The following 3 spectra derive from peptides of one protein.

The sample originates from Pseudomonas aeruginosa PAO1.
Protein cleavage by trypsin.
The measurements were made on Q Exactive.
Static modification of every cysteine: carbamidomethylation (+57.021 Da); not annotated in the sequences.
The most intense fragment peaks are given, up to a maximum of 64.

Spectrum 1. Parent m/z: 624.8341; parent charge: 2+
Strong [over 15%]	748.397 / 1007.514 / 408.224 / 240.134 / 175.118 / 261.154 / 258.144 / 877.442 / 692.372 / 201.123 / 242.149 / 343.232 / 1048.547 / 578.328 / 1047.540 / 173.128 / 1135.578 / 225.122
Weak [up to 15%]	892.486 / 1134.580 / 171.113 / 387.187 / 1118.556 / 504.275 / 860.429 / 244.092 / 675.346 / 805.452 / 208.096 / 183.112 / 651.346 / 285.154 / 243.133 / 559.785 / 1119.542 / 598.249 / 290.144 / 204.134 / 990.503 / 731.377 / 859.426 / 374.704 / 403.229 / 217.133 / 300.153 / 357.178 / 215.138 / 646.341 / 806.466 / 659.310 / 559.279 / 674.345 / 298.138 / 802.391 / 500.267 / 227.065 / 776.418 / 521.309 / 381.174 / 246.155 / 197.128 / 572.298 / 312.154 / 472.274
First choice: LQDSLNGLFGGK - 99%
Interpreted peaks:
y2 204.134
b2-NH3 225.122
b2 242.149
y3 261.154
LNG internal 285.154
b3 357.178
y8 2+ 403.229
y4 408.224
y5-NH3 504.275
y5 521.309
y11-H2O 2+ 559.279
y11-NH3 2+ 559.785
y6 578.328
y7-NH3 675.346
y7 692.372
y8 805.452
y9 892.486
y10-NH3 990.503
y10 1007.514
y11-NH3 1118.556
y11 1135.578
Likely co-fragmented peptide: LSGLEPFTIDR [z=2] - y1 175.118, b2 201.123, b3 258.144, y2 290.144, b5 500.267, y5 651.346, y6 748.397, y7 877.442, y9 1047.540, y10 1134.580

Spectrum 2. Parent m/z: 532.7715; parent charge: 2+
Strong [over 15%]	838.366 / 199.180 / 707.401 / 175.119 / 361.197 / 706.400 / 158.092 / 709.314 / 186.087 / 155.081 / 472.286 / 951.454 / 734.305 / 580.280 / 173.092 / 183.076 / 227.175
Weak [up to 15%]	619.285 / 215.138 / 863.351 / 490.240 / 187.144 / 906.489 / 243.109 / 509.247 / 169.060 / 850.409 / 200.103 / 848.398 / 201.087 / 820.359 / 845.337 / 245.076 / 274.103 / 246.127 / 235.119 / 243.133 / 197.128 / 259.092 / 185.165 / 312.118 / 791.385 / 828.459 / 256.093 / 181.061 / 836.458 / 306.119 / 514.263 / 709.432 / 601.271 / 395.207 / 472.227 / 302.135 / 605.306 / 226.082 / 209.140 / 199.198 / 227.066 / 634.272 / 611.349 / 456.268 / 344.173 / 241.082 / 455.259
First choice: IIEEANGYR - 99%
Interpreted peaks:
y1-NH3 158.092
y1 175.119
a2 199.180
b2 227.175
ANG internal 243.109
y3 395.207
y4 509.247
y5 580.280
y7-H2O 820.359
y7 838.366
y8 951.454

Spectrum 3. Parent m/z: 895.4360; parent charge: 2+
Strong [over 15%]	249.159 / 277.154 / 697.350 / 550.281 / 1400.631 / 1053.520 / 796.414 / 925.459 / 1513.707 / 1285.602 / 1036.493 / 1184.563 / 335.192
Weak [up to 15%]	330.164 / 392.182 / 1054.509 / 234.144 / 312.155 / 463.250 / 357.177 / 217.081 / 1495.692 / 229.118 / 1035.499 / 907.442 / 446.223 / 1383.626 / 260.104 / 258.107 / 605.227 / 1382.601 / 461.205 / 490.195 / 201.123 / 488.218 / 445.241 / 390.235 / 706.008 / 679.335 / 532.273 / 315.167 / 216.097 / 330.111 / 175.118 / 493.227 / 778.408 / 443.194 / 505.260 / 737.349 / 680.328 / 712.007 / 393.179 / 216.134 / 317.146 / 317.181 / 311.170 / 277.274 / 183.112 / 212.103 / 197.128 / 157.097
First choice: LYLDTMQEVFSQTSK - 99%
Interpreted peaks:
LD-CO internal 201.123
SQ internal 216.097
y2-H2O 216.134
DT internal 217.081
LD internal 229.118
y2 234.144
a2 249.159
QE internal 258.107
MQ internal 260.104
b2 277.154
LDT-H2O internal 312.155
SQT internal 317.146
y3-H2O 317.181
LDT internal 330.164
y3 335.192
QEV internal 357.177
b3 390.235
YLD internal 392.182
y4-H2O 445.241
y4-NH3 446.223
LDTM internal 461.205
y4 463.250
MQEV internal 488.218
TMQE internal 490.195
YLDT internal 493.227
b4 505.260
y5-H2O 532.273
y5 550.281
y6-H2O 679.335
y6-NH3 680.328
y6 697.350
b6 737.349
y7-H2O 778.408
y7 796.414
y8-H2O 907.442
y8 925.459
y9-H2O 1035.499
y9-NH3 1036.493
y9 1053.520
y10 1184.563
y11 1285.602
y12 1400.631
y13-H2O 1495.692
y13 1513.707

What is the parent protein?
Protein HflK (hflK, Q9HUM2).

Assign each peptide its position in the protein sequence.
LQDSLNGLFGGK (44-55), IIEEANGYR (281-289), LYLDTMQEVFSQTSK (321-335).

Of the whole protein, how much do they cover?
9% of the sequence (36 out of 400 residues).